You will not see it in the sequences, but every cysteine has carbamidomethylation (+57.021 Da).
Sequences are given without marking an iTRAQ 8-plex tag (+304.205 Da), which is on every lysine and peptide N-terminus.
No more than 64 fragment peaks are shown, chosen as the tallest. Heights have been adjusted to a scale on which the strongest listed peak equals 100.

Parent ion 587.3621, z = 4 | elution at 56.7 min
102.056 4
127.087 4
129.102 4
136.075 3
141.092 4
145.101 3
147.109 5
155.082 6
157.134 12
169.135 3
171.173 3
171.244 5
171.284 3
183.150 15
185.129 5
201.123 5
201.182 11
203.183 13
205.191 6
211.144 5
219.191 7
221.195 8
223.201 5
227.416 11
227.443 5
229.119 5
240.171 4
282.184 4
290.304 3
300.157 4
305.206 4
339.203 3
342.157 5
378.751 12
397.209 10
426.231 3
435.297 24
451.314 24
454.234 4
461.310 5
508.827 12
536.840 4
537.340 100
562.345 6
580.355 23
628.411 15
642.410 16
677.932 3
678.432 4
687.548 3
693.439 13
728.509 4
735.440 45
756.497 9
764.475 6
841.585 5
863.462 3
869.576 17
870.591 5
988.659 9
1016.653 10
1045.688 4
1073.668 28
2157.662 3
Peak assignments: imm E at 102.056, internal GP-28 at 127.087, internal GP at 155.082, internal PI-28 at 183.150, internal DI-28 at 201.123, internal PI at 211.144, internal DI at 229.119, internal GPIA at 339.203, b4^2 at 378.751, b5^2 at 435.297, y1 at 451.314, b1 at 461.310, b6^2 at 508.827, b7^2 at 537.340, y2-18 at 562.345, y2 at 580.355, b9^2 at 642.410, b10^2 at 677.932, b10^2 isotope at 678.432, y3 at 693.439, b11^2 at 735.440, b4 at 756.497, y4 at 764.475, a5 at 841.585, b5 at 869.576, a6 at 988.659, b6 at 1016.653, b7 at 1073.668
Match: RPVVLFGPIADIALEK (confidence 0.99)
PTMs: only the fixed ones
Formula: C96[13C]14H184N26[15N]2O27
Share of listed intensity explained: 68%
Bond coverage: 12 of 15
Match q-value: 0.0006
Measured neutral mass: 2345.419 Da

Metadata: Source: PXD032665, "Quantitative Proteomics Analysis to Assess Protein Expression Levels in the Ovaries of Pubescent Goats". The origin of the sample is Capra hircus. The sample was digested using trypsin. Measurements were performed with Q Exactive HF as the instrument.